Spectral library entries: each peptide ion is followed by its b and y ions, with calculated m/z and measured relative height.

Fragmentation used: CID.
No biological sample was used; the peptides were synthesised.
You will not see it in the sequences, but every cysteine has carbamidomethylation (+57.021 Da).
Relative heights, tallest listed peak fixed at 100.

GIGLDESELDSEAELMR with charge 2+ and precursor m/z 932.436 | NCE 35
{306.159, 7} (y(2))
{341.218, 3} (b(4))
{419.243, 29} (y(3))
{456.245, 9} (b(5))
{475.716, 4} (y(8)(2+))
{532.258, 1} (y(9)(2+))
{548.286, 30} (y(4))
{585.288, 7} (b(6))
{619.323, 70} (y(5))
{640.295, 1} (y(11)(2+))
{672.320, 8} (b(7))
{704.817, 2} (y(12)(2+))
{748.366, 40} (y(6))
{762.330, 13} (y(13)(2+))
{801.362, 21} (b(8))
{818.872, 14} (y(14)(2+))
{835.398, 72} (y(7))
{847.383, 34} (y(15)(2+))
{903.925, 4} (y(16)(2+))
{914.447, 87} (b(9))
{950.425, 100} (y(8))
{1029.474, 36} (b(10))
{1063.509, 90} (y(9))
{1116.505, 18} (b(11))
{1192.551, 47} (y(10))
{1245.548, 28} (b(12))
{1279.583, 74} (y(11))
{1316.585, 18} (b(13))
{1408.626, 38} (y(12))
{1445.628, 27} (b(14))
{1523.653, 54} (y(13))
{1558.712, 12} (b(15))
{1636.737, 2} (y(14))
{1689.752, 11} (b(16))
{1693.759, 8} (y(15))

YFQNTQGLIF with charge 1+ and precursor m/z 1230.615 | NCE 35
{439.198, 1} (b(3))
{553.241, 2} (b(4))
{577.334, 2} (y(5))
{654.288, 4} (b(5))
{678.382, 4} (y(6))
{782.347, 10} (b(6))
{792.425, 2} (y(7))
{839.368, 4} (b(7))
{920.484, 12} (y(8))
{952.452, 30} (b(8))
{1065.536, 100} (b(9))

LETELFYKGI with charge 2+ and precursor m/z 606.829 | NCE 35
{189.123, 25} (y(2))
{243.134, 54} (b(2))
{314.179, 6} (y(5)(2+))
{317.218, 31} (y(3))
{344.182, 24} (b(3))
{370.721, 6} (y(6)(2+))
{435.242, 6} (y(7)(2+))
{473.224, 56} (b(4))
{480.282, 68} (y(4))
{485.766, 16} (y(8)(2+))
{541.282, 29} (b(9)(2+))
{550.287, 39} (y(9)(2+))
{586.308, 100} (b(5))
{627.350, 94} (y(5))
{733.377, 57} (b(6))
{740.434, 60} (y(6))
{869.477, 4} (y(7))
{896.440, 41} (b(7))
{970.524, 94} (y(8))
{1024.535, 97} (b(8))
{1081.556, 19} (b(9))

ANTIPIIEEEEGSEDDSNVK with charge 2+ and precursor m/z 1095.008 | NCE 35
{400.219, 6} (b(4))
{447.256, 5} (y(4))
{562.283, 5} (y(5))
{610.356, 3} (b(6))
{677.310, 6} (y(6))
{723.440, 4} (b(7))
{790.334, 2} (y(14)(2+))
{806.353, 6} (y(7))
{852.483, 2} (b(8))
{893.385, 11} (y(8))
{895.402, 77} (y(16)(2+))
{950.406, 24} (y(9))
{951.944, 9} (y(17)(2+))
{981.525, 4} (b(9))
{1002.468, 3} (y(18)(2+))
{1059.490, 3} (y(19)(2+))
{1079.449, 10} (y(10))
{1208.491, 11} (y(11))
{1239.610, 5} (b(11))
{1296.632, 3} (b(12))
{1337.534, 17} (y(12))
{1383.664, 2} (b(13))
{1466.577, 24} (y(13))
{1579.661, 13} (y(14))
{1627.733, 2} (b(15))
{1692.745, 2} (y(15))
{1742.760, 3} (b(16))
{1789.797, 100} (y(16))

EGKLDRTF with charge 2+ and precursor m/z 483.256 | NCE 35
{166.086, 8} (y(1))
{267.134, 9} (y(2))
{315.166, 6} (b(3))
{350.193, 3} (b(6)(2+))
{390.224, 53} (y(6)(2+))
{400.717, 37} (b(7)(2+))
{418.735, 100} (y(7)(2+))
{423.235, 37} (y(3))
{428.250, 13} (b(4))
{538.262, 74} (y(4))
{543.277, 9} (b(5))
{651.346, 94} (y(5))
{699.378, 4} (b(6))
{779.441, 3} (y(6))
{800.426, 5} (b(7))

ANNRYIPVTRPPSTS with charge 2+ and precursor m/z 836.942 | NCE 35
{300.130, 1} (b(3))
{391.182, 4} (y(4))
{415.219, 1} (b(7)(2+))
{422.730, 1} (y(8)(2+))
{456.231, 12} (b(4))
{464.754, 1} (b(8)(2+))
{471.256, 2} (y(9)(2+))
{488.235, 47} (y(5))
{515.277, 1} (b(9)(2+))
{527.798, 2} (y(10)(2+))
{593.328, 25} (b(10)(2+))
{609.330, 4} (y(11)(2+))
{619.295, 8} (b(5))
{641.854, 2} (b(11)(2+))
{644.336, 9} (y(6))
{687.380, 5} (y(12)(2+))
{690.381, 3} (b(12)(2+))
{732.379, 63} (b(6))
{733.897, 14} (b(13)(2+))
{744.402, 9} (y(13)(2+))
{745.384, 10} (y(7))
{784.421, 33} (b(14)(2+))
{801.423, 13} (y(14)(2+))
{844.452, 3} (y(8))
{928.500, 8} (b(8))
{941.505, 100} (y(9))
{1029.548, 5} (b(9))
{1054.589, 20} (y(10))
{1185.649, 15} (b(10))
{1217.652, 29} (y(11))

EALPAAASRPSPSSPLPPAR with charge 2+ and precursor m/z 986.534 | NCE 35
{440.262, 15} (y(4))
{553.298, 4} (b(6))
{624.335, 1} (b(7))
{631.354, 3} (y(12)(2+))
{650.398, 11} (y(6))
{674.870, 3} (y(13)(2+))
{710.389, 3} (y(14)(2+))
{737.430, 7} (y(7))
{745.907, 1} (y(15)(2+))
{815.433, 3} (b(17)(2+))
{829.952, 19} (y(17)(2+))
{867.468, 19} (b(9))
{886.494, 4} (y(18)(2+))
{922.013, 100} (y(19)(2+))
{964.521, 7} (b(10))
{1008.547, 1} (y(10))
{1051.553, 4} (b(11))
{1105.600, 71} (y(11))
{1235.638, 4} (b(13))
{1322.670, 8} (b(14))
{1532.807, 33} (b(16))
{1797.949, 8} (b(19))

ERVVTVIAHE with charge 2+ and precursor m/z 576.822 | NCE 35
{285.119, 24} (y(2))
{286.151, 4} (b(2))
{335.182, 5} (y(6)(2+))
{342.706, 2} (b(6)(2+))
{356.156, 13} (y(3))
{385.219, 3} (b(3))
{399.248, 4} (b(7)(2+))
{434.766, 4} (b(8)(2+))
{469.241, 12} (y(4))
{484.288, 8} (b(4))
{503.296, 53} (b(9)(2+))
{512.301, 62} (y(9)(2+))
{568.309, 34} (y(5))
{669.357, 5} (y(6))
{684.404, 15} (b(6))
{768.425, 3} (y(7))
{797.488, 38} (b(7))
{867.493, 6} (y(8))
{868.525, 100} (b(8))
{1005.584, 8} (b(9))

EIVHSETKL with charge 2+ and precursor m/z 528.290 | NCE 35
{243.134, 31} (b(2))
{245.647, 2} (y(4)(2+))
{260.197, 17} (y(2))
{342.202, 10} (b(3))
{357.693, 43} (y(6)(2+))
{361.245, 81} (y(3))
{398.695, 17} (b(7)(2+))
{407.227, 79} (y(7)(2+))
{462.743, 100} (b(8)(2+))
{463.769, 17} (y(8)(2+))
{479.261, 35} (b(4))
{490.287, 13} (y(4))
{566.293, 9} (b(5))
{577.319, 71} (y(5))
{695.336, 70} (b(6))
{714.378, 89} (y(6))
{796.384, 55} (b(7))
{813.446, 67} (y(7))
{924.479, 18} (b(8))
{926.531, 1} (y(8))

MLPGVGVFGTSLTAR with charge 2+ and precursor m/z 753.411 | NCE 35
{498.274, 4} (b(5))
{547.320, 1} (y(5))
{631.349, 100} (y(13)(2+))
{648.367, 1} (y(6))
{654.364, 4} (b(7))
{705.389, 5} (y(7))
{801.433, 3} (b(8))
{852.457, 9} (y(8))
{951.526, 2} (y(9))
{1008.547, 12} (y(10))
{1261.690, 4} (y(13))

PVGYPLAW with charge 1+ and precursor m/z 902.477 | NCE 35
{276.134, 4} (y(2))
{389.218, 9} (y(3))
{417.213, 15} (b(4))
{486.271, 100} (y(4))
{514.266, 2} (b(5))
{627.350, 19} (b(6))
{649.334, 4} (y(5))
{698.387, 93} (b(7))
{706.356, 6} (y(6))
{805.424, 1} (y(7))

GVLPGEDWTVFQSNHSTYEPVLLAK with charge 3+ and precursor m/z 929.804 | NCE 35
{834.394, 9} (b(15)(2+))
{867.446, 6} (y(15)(2+))
{877.910, 78} (b(16)(2+))
{967.505, 3} (y(17)(2+))
{1060.544, 6} (y(18)(2+))
{1118.058, 6} (y(19)(2+))
{1211.090, 6} (y(21)(2+))
{1259.616, 100} (y(22)(2+))

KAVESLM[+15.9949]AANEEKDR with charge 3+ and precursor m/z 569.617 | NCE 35
{175.119, 6} (y(1))
{200.139, 1} (b(2))
{209.624, 1} (y(3)(2+))
{274.145, 1} (y(4)(2+))
{290.146, 3} (y(2))
{299.208, 3} (b(3))
{338.667, 1} (y(5)(2+))
{388.205, 6} (b(7)(2+))
{395.688, 4} (y(6)(2+))
{418.241, 6} (y(3))
{423.723, 4} (b(8)(2+))
{428.250, 3} (b(4))
{431.207, 4} (y(7)(2+))
{459.242, 3} (b(9)(2+))
{466.725, 6} (y(8)(2+))
{515.282, 3} (b(5))
{516.263, 6} (b(10)(2+))
{540.243, 11} (y(9)(2+))
{547.283, 8} (y(4))
{580.784, 1} (b(11)(2+))
{596.785, 7} (y(10)(2+))
{628.366, 7} (b(6))
{640.301, 14} (y(11)(2+))
{645.306, 3} (b(12)(2+))
{676.326, 8} (y(5))
{704.822, 18} (y(12)(2+))
{709.353, 3} (b(13)(2+))
{754.357, 44} (y(13)(2+))
{766.867, 11} (b(14)(2+))
{775.402, 6} (b(7))
{790.369, 100} (y(6))
{846.439, 4} (b(8))
{861.406, 3} (y(7))
{917.476, 3} (b(9))
{932.443, 4} (y(8))